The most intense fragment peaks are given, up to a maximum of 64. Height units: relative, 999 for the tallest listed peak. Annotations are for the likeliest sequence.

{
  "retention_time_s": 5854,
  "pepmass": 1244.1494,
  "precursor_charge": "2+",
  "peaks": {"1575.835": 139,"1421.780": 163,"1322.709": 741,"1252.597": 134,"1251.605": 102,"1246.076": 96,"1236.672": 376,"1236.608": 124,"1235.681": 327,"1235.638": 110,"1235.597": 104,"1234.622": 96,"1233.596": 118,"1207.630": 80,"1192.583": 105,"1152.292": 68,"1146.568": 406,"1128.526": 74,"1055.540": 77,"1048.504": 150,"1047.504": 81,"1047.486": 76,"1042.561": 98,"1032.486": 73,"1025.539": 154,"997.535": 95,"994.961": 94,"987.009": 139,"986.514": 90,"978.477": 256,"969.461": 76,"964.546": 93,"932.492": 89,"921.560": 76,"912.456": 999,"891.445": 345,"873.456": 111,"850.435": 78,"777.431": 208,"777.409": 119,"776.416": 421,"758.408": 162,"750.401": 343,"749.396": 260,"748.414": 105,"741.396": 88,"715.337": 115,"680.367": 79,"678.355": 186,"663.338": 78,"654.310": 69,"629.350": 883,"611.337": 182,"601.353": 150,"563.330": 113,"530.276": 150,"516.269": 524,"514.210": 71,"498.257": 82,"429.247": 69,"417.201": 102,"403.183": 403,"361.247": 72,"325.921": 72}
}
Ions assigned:
m/z 563.330: y4
m/z 678.355: y5 +D
m/z 749.396: y6 +A
m/z 912.456: y7 +Y
m/z 1025.539: y8 +I
m/z 1235.681: y10 +PL
m/z 1322.709: y11 +S
m/z 1421.780: y12 +V
m/z 777.409: b7
m/z 1252.597: b12
m/z 1575.835: b15 +PLI
m/z 1048.504: b10-H2O
m/z 1235.638: prec-NH3^2
Potential peptides:
* (cam)-STGITLFDSSVSPLIYADQFIR (confidence 0.30)

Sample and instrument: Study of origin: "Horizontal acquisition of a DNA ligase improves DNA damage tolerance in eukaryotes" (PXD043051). Organism(s): Adineta vaga. Sample conditions: material: whole animal soluble protein extract. Protease: trypsin. Source instrument: timsTOF Pro.